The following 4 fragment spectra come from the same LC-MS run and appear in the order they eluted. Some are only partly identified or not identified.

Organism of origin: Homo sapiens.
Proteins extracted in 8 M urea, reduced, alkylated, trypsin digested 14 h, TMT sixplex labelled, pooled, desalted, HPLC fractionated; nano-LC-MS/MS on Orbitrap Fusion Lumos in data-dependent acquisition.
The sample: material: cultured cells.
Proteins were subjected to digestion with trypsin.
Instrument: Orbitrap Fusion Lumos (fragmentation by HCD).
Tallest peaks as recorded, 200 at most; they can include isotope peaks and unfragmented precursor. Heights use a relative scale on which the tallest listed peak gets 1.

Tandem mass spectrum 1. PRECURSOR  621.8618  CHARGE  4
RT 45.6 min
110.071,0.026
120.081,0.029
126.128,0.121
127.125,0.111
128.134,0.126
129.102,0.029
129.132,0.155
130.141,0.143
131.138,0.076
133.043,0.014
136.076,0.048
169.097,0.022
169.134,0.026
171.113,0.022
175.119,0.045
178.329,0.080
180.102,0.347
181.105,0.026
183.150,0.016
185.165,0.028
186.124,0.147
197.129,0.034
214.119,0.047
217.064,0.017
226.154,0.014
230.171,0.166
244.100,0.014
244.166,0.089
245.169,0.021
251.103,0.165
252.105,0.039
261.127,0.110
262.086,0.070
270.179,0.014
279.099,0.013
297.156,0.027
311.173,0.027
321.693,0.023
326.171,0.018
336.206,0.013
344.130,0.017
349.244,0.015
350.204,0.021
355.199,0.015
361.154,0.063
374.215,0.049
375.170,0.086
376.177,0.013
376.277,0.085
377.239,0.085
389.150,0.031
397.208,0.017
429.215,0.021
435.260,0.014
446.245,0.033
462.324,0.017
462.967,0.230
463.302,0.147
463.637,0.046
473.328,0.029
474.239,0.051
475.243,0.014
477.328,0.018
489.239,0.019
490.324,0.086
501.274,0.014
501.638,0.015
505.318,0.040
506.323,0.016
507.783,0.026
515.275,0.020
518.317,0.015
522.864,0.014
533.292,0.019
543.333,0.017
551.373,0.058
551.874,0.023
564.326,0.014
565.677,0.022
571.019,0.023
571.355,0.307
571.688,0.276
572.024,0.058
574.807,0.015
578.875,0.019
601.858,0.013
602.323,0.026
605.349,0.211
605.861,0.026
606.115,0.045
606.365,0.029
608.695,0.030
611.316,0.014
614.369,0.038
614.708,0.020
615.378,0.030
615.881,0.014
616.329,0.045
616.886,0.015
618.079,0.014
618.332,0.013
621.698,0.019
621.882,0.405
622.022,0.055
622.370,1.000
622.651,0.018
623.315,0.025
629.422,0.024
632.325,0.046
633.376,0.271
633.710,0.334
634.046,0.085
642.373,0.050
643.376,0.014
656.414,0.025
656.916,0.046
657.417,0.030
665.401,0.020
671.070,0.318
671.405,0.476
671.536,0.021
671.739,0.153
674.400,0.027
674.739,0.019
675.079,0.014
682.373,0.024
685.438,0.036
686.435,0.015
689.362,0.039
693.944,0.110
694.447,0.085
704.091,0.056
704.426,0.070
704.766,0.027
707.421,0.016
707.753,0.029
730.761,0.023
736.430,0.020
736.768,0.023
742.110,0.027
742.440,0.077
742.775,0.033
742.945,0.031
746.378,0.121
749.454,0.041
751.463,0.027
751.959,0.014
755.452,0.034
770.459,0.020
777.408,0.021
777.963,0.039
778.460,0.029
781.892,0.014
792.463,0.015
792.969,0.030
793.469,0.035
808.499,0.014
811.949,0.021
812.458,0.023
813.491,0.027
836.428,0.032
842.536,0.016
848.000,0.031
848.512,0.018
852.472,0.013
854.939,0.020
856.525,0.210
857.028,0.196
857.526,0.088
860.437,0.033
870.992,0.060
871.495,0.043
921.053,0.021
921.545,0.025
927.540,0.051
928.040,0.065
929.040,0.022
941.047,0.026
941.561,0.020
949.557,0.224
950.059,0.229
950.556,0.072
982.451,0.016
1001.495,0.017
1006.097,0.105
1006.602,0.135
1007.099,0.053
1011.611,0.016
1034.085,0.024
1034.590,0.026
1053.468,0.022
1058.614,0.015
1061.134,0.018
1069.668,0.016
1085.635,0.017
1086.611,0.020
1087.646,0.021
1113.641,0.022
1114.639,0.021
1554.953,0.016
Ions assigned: 671.41 is y14 3+ iso1; 633.71 is y13 3+ iso1; 671.07 is y14 3+; 571.36 is y11 3+; 571.69 is y11 3+ iso1; 633.38 is y13 3+; 462.97 is y8 3+; 950.06 is y13 2+ iso1; 949.56 is y13 2+; 856.53 is y11 2+; 857.03 is y11 2+ iso1; 230.17 is tag ion; 129.13 is reporter ion; 671.74 is y14 3+ iso2; 463.30 is y8 3+ iso1; 130.14 is reporter ion; 1006.60 is y14 2+ iso1; 128.13 is reporter ion; 126.13 is reporter ion; 127.13 is reporter ion; 693.94 is y8 2+; 261.13 is b2; 1006.10 is y14 2+; 857.53 is y11 2+ iso2; 375.17 is b3; 376.28 is y1; 634.05 is y13 3+ iso2; 694.45 is y8 2+ iso1; 131.14 is reporter ion; 950.56 is y13 2+ iso2; 704.43 is y15 3+ iso1; 361.15 is internal M[Oxidation]NV; 572.02 is y11 3+ iso2; 551.37 is y6 2+; 704.09 is y15 3+; 1007.10 is y14 2+ iso2; 474.24 is b4; 463.64 is y8 3+ iso2; 606.12 is parent-CH4SO 4+ iso1; 614.37 is y12 3+; 685.44 is y8-NH3 2+; 197.13 is b2-CH4SO; 446.25 is a4; 606.37 is parent-CH4SO 4+ iso2; 751.46 is y9 2+; 311.17 is b3-CH4SO; 742.11 is y16 3+; 704.77 is y15 3+ iso2; 941.05 is y13-NH3 2+; 605.86 is parent-CH4SO 4+; 629.42 is y7 2+; 551.87 is y6 2+ iso1; 921.05 is y12 2+; 614.71 is y12 3+ iso1; 477.33 is y2; 326.17 is internal PID; 397.21 is internal IGEP; 522.86 is y5 2+; 475.24 is b4 iso1; 751.96 is y9 2+ iso1; 270.18 is internal VIG; 611.32 is internal PIDER; 376.18 is b3 iso1
Top candidate: IM[Oxidation]NVIGEPIDERGPIK[TMT6plex]TK[TMT6plex] (confidence 0.99)
Elemental formula: C104[13C]8H192N26[15N]2O32S; Theoretical neutral mass: 2483.4187 Da; Matched intensity: 51%

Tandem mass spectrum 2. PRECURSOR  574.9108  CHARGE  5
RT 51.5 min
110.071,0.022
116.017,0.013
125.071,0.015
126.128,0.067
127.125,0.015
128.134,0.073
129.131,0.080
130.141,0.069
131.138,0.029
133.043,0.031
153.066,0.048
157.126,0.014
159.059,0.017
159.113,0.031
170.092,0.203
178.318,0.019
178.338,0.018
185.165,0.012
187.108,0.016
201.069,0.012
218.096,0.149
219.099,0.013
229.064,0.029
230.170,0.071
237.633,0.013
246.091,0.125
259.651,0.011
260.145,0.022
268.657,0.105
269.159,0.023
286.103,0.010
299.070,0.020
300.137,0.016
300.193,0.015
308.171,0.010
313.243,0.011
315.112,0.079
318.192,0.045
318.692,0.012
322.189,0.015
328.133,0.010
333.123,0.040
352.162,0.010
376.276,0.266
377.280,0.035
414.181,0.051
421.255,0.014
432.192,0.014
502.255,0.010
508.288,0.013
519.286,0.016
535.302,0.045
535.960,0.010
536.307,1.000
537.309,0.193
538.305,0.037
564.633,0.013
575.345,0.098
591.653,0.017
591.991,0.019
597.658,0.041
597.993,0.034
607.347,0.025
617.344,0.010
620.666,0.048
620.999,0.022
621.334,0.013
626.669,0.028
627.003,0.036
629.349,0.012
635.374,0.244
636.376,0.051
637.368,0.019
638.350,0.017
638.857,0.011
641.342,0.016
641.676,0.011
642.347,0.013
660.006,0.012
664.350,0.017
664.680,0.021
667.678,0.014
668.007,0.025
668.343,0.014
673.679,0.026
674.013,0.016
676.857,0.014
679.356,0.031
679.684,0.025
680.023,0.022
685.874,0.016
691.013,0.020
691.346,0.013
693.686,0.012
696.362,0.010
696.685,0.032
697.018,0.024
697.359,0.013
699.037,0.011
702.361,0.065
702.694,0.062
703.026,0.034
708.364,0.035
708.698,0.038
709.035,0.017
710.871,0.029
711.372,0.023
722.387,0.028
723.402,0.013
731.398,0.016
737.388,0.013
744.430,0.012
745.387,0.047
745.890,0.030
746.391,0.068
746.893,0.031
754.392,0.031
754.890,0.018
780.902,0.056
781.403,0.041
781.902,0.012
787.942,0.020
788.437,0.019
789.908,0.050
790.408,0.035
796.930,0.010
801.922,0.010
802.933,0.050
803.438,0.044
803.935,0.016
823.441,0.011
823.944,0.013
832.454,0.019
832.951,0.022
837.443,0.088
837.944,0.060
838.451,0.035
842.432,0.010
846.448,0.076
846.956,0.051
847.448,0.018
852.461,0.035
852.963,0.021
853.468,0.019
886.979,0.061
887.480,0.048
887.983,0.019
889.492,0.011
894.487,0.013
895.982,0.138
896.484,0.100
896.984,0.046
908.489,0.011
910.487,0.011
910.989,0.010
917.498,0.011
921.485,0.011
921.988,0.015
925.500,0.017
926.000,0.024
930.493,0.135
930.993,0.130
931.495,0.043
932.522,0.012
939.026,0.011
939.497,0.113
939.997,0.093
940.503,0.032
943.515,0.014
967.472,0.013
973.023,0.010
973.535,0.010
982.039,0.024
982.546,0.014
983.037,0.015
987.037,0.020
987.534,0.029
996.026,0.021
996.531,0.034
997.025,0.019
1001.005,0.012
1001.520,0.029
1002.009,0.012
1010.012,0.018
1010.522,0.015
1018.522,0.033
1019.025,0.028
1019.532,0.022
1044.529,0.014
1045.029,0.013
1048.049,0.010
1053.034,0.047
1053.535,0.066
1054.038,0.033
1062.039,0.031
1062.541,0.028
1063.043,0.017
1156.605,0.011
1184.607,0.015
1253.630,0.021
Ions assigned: 536.31 is y2; 376.28 is y1; 635.37 is y3; 537.31 is y2 iso1; 218.10 is a2; 246.09 is b2; 268.66 is y2 2+; 129.13 is reporter ion; 315.11 is b3-H2O; 128.13 is reporter ion; 230.17 is tag ion; 130.14 is reporter ion; 126.13 is reporter ion; 1053.54 is b18-NH3 2+; 414.18 is b4-H2O; 636.38 is y3 iso1; 1053.03 is b18-H2O 2+; 318.19 is y3 2+; 333.12 is b3; 708.70 is b18 3+ iso1; 708.36 is b18 3+; 377.28 is y1 iso1; 1018.52 is b17 2+; 1054.04 is b18-NH3 2+ iso1; 159.11 is internal SV-CO; 679.36 is b17 3+; 133.04 is imm C(cam); 1062.04 is b18 2+; 229.06 is b2-NH3; 131.14 is reporter ion; 1062.54 is b18 2+ iso1; 1019.03 is b17 2+ iso1; 679.68 is b17 3+ iso1; 269.16 is y2 2+ iso1; 110.07 is imm H; 1019.53 is b17 2+ iso2; 680.02 is b17 3+ iso2; 260.15 is y2-NH3 2+; 1010.01 is b17-NH3 2+; 709.04 is b18 3+ iso2; 1063.04 is b18 2+ iso2; 519.29 is y2-NH3; 187.11 is internal SV; 300.19 is internal SVI; 1010.52 is b17-NH3 2+ iso1; 127.13 is reporter ion; 322.19 is internal IAH; 421.26 is internal VIAH; 432.19 is b4; 219.10 is a2 iso1; 967.47 is b9; 318.69 is y3 2+ iso1; 910.49 is b15 2+; 352.16 is internal HVD; 910.99 is b15 2+ iso1; 308.17 is internal AHV
Top candidate: NMSVIAHVDHGK[TMT6plex]STLTDSLVC[Carbamidomethyl]K[TMT6plex] (confidence 0.90)
Elemental formula: C117[13C]8H210N32[15N]2O38S2; Theoretical neutral mass: 2869.5196 Da; Matched intensity: 46%

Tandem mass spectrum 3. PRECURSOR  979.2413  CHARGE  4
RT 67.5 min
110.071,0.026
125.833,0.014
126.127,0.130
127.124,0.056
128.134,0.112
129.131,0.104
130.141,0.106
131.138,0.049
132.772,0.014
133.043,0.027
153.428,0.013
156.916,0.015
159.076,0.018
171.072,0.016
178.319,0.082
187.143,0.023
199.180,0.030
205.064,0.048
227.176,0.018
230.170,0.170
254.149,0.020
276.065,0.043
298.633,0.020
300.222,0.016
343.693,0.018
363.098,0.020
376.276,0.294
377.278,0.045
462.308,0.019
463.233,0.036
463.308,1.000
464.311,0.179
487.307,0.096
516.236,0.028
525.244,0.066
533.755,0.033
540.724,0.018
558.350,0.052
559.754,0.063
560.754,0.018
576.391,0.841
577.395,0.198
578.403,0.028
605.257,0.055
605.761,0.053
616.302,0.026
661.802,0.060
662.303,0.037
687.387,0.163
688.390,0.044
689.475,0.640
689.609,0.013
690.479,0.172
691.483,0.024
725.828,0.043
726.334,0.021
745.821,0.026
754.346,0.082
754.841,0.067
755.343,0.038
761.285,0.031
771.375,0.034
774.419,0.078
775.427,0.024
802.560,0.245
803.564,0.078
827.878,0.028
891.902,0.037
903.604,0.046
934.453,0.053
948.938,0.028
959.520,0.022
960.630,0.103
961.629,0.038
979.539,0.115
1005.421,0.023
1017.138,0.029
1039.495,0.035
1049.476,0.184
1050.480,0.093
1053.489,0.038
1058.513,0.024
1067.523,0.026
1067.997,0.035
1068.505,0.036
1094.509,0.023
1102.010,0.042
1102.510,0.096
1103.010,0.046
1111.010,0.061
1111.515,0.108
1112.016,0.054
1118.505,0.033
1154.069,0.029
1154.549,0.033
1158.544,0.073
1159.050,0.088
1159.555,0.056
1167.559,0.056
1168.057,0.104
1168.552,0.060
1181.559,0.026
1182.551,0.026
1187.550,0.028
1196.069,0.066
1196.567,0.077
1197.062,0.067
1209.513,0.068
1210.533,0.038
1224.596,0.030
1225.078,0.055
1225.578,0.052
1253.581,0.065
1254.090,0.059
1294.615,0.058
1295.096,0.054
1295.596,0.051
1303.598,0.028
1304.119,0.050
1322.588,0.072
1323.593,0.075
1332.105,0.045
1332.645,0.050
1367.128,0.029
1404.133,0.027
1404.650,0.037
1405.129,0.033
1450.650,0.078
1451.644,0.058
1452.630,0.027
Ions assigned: 463.31 is y2; 576.39 is y3; 689.48 is y4; 376.28 is y1; 802.56 is y5; 577.40 is y3 iso1; 1049.48 is b7; 464.31 is y2 iso1; 690.48 is y4 iso1; 230.17 is tag ion; 687.39 is b4; 126.13 is reporter ion; 128.13 is reporter ion; 1111.52 is b17 2+ iso1; 130.14 is reporter ion; 1168.06 is b18 2+ iso1; 129.13 is reporter ion; 960.63 is y7; 1102.51 is b17-NH3 2+; 487.31 is b2; 1050.48 is b7 iso1; 1159.05 is b18-H2O 2+ iso1; 754.35 is b11 2+; 803.56 is y5 iso1; 774.42 is b5; 1450.65 is b10; 1196.57 is b19 2+ iso1; 1323.59 is b23-NH3 2+; 1158.54 is b18-H2O 2+; 1322.59 is b9; 1209.51 is b8; 754.84 is b11 2+ iso1; 1197.06 is b19 2+ iso2; 1196.07 is b19 2+; 525.24 is b7 2+; 1111.01 is b17 2+; 1168.55 is b18 2+ iso2; 661.80 is b9 2+; 1294.62 is b22-H2O 2+; 1451.64 is b10 iso1; 127.12 is reporter ion; 1159.56 is b18-H2O 2+ iso2; 1167.56 is b18 2+; 605.26 is b8 2+; 1112.02 is b17 2+ iso2; 1295.10 is b22-NH3 2+; 934.45 is b6; 605.76 is b8 2+ iso1; 558.35 is b3; 1295.60 is b22-NH3 2+ iso1; 131.14 is reporter ion; 205.06 is internal GM[Oxidation]; 1103.01 is b17-NH3 2+ iso1; 903.60 is y6; 1332.11 is b23 2+; 377.28 is y1 iso1; 688.39 is b4 iso1; 725.83 is b10 2+; 276.07 is internal C[Carbamidomethyl]D; 1102.01 is b17-H2O 2+; 755.34 is b11 2+ iso2; 961.63 is y7 iso1; 891.90 is b13 2+; 662.30 is b9 2+ iso1; 1224.60 is b20 2+; 199.18 is internal LL-CO; 1367.13 is b24-NH3 2+; 1187.55 is b19-NH3 2+; 516.24 is b7-H2O 2+; 578.40 is y3 iso2; 827.88 is b12 2+; 1303.60 is b22 2+; 133.04 is imm C(cam); 1404.13 is b25 2+; 110.07 is imm H; 745.82 is b11-NH3 2+; 775.43 is b5 iso1; 691.48 is y4 iso2; 959.52 is y18 2+; 726.33 is b10 2+ iso1; 363.10 is internal SC[Carbamidomethyl]D; 159.08 is internal GT; 227.18 is internal LL
Top candidate: K[TMT6plex]EAESC[Carbamidomethyl]DC[Carbamidomethyl]LQGFQLTHSLGGGTGSGM[Oxidation]GTLLISK[TMT6plex] (confidence 0.65); K[TMT6plex]EAESC[Carbamidomethyl]DC[Carbamidomethyl]LQGFQLTHSLGGGTGSGM[Oxidation]GTLLLSK[TMT6plex] (confidence 0.30)
Mass alone cannot separate the I and L versions.

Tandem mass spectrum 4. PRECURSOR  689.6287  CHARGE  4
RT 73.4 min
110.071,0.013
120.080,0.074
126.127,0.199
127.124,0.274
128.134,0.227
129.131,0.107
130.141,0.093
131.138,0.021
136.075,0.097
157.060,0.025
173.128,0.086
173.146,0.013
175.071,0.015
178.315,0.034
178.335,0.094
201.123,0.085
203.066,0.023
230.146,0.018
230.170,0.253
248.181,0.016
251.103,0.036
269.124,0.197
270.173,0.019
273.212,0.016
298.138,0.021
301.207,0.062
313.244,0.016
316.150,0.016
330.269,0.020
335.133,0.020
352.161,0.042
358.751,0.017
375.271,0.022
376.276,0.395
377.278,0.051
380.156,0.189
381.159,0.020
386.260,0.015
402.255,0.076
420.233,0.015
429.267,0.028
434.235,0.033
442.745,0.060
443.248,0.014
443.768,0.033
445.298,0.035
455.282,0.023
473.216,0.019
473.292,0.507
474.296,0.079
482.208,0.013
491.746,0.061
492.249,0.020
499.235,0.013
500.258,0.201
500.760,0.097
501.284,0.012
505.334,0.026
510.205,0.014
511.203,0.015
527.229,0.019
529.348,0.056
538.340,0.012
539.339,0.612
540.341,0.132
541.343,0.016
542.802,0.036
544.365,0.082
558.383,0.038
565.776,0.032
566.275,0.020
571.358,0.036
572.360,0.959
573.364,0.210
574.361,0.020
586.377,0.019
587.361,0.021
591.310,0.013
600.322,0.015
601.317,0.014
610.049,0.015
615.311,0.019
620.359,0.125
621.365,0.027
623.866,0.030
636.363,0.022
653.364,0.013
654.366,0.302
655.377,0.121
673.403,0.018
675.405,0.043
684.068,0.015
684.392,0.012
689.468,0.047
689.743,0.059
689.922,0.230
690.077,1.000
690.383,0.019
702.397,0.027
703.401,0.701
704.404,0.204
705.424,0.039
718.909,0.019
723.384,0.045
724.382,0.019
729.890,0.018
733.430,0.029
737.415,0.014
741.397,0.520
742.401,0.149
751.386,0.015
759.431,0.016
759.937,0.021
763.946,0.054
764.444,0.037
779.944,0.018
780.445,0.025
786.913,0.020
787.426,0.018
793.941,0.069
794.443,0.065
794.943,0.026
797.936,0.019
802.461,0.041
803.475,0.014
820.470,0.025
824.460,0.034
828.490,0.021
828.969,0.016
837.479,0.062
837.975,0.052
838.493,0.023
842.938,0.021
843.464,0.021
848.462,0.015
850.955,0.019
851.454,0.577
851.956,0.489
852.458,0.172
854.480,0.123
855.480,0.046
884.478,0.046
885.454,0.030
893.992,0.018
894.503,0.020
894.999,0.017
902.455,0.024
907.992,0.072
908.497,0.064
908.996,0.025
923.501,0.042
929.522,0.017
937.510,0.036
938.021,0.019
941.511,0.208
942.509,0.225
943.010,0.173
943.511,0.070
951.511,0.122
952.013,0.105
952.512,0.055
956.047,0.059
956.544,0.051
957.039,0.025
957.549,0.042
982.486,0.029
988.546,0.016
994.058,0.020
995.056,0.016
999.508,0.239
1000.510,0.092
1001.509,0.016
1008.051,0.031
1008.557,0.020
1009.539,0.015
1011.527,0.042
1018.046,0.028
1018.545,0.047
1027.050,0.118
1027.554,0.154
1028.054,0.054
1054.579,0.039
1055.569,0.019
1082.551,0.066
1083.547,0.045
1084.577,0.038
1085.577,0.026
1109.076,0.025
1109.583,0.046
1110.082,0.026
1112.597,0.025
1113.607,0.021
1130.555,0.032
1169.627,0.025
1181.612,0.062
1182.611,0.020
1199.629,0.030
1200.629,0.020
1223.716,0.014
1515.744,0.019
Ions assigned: 572.36 is b4; 703.40 is b5; 539.34 is y2; 851.45 is b12 2+; 741.40 is y4; 473.29 is b3; 851.96 is b12 2+ iso1; 376.28 is y1; 654.37 is y3; 127.12 is reporter ion; 230.17 is tag ion; 128.13 is reporter ion; 942.51 is b14-H2O 2+; 573.36 is b4 iso1; 941.51 is y6; 704.40 is b5 iso1; 126.13 is reporter ion; 380.16 is internal PD[Dehydrated]GQ; 943.01 is b14-H2O 2+ iso1; 852.46 is b12 2+ iso2; 1027.55 is y14 2+ iso1; 742.40 is y4 iso1; 540.34 is y2 iso1; 620.36 is internal FK[TMT6plex]D; 854.48 is y5; 951.51 is b14 2+; 1027.05 is y14 2+; 129.13 is reporter ion; 952.01 is b14 2+ iso1; 136.08 is imm Y; 130.14 is reporter ion; 173.13 is internal IS-CO; 201.12 is internal IS; 544.37 is a4; 474.30 is b3 iso1; 402.26 is b2; 120.08 is imm F; 907.99 is b13 2+; 943.51 is b14-H2O 2+ iso2; 793.94 is b11 2+; 1082.55 is b9; 794.44 is b11 2+ iso1; 908.50 is b13 2+ iso1; 1181.61 is b18-H2O 2+; 301.21 is b1; 837.48 is y10 2+; 952.51 is b14 2+ iso2; 1028.05 is y14 2+ iso2; 763.95 is y9 2+; 837.98 is y10 2+ iso1; 377.28 is y1 iso1; 1018.55 is y14-NH3 2+; 1109.58 is b17 2+ iso1; 855.48 is y5 iso1; 884.48 is internal PD[Dehydrated]GQFK[TMT6plex]; 723.38 is y4-H2O; 1083.55 is b9 iso1; 675.41 is a5; 923.50 is y6-H2O; 764.44 is y9 2+ iso1; 445.30 is a3; 1008.05 is b15 2+; 1018.05 is y14-H2O 2+; 621.37 is internal FK[TMT6plex]D iso1; 505.33 is internal FK[TMT6plex]; 1110.08 is b17 2+ iso2; 794.94 is b11 2+ iso2; 1109.08 is b17 2+; 909.00 is b13 2+ iso2; 1169.63 is y8; 455.28 is b3-H2O; 203.07 is internal SD; 842.94 is b12-NH3 2+; 298.14 is internal DIS-H2O; 131.14 is reporter ion; 574.36 is b4 iso2; 381.16 is internal PD[Dehydrated]GQ iso1; 1008.56 is b15 2+ iso1; 586.38 is internal K[TMT6plex]DI; 724.38 is y4-H2O iso1; 270.17 is y2 2+; 673.40 is internal K[TMT6plex]DIS; 316.15 is internal DIS; 828.97 is y10-NH3 2+; 541.34 is y2 iso2; 273.21 is a1; 175.07 is internal SD-CO
Top candidate: [TMT6plex]-ATAVMPD[Dehydrated]GQFK[TMT6plex]DISLSDYK[TMT6plex] (confidence 0.85); other (confidence 0.15)
Elemental formula: C116[13C]12H202N25[15N]3O36S; Theoretical neutral mass: 2754.4871 Da; Matched intensity: 70%